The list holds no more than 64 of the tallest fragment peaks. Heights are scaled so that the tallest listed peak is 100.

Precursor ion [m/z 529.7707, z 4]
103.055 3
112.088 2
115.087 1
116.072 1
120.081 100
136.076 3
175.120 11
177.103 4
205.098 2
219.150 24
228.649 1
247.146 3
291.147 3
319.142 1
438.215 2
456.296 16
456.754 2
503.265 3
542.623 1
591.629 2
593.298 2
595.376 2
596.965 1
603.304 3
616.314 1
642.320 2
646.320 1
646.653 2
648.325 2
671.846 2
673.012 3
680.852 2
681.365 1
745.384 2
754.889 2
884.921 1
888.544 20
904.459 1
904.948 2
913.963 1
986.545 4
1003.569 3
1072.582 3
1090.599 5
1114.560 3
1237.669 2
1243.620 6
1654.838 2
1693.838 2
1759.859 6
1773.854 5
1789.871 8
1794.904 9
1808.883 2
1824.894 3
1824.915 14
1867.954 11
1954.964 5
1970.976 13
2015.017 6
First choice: unidentified
Observed mass: 2115.054 Da

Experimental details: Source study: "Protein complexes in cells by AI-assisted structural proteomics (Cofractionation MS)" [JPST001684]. The biological source of the sample is Bacillus subtilis subsp. subtilis str. 168. Conditions of this sample: strain: 168. Protease used: trypsin. Instrument of acquisition: Q Exactive.